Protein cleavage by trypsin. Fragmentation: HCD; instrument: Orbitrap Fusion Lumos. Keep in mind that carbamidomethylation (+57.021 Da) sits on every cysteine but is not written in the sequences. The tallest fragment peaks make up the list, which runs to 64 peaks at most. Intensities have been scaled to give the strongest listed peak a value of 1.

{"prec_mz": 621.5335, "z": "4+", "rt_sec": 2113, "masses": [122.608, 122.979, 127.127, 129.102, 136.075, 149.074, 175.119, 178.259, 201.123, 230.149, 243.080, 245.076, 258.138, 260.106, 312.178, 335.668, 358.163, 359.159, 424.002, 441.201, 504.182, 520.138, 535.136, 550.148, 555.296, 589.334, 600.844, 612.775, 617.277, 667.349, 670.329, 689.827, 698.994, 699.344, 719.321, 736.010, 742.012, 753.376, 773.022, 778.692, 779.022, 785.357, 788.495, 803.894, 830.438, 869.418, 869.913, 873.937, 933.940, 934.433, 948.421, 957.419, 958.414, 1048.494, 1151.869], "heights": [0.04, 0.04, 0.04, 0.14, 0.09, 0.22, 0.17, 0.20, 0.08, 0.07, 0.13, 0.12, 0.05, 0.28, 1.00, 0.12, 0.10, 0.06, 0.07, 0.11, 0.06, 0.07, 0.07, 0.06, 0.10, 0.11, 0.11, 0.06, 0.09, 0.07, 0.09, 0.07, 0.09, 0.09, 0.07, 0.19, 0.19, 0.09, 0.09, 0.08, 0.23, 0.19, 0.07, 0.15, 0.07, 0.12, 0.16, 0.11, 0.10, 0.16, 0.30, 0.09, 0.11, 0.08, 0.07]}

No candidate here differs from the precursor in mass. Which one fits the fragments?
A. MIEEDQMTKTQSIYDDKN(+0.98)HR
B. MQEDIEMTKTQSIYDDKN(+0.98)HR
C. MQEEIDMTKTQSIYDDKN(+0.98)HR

The answer is B.

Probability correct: 98%
Fragment assignments: 136.075: imm(Y); 175.119: y1; 201.123: int. SI; 230.149: int. TK; 243.080: b2-NH3; 245.076: int. ED; 260.106: b2; 312.178: y2; 335.668: y5^2+; 358.163: int. EDI; 359.159: int. DDK; 504.182: b4; 555.296: y4; 617.277: prec-NH3^4+; 670.329: y5; 698.994: y17^3+; 742.012: y18^3+; 753.376: y12^2+; 785.357: y6; 803.894: y13^2+; 869.418: y14^2+; 869.913: y14^2+ isotope; 933.940: y15^2+; 934.433: y15^2+ isotope; 948.421: y7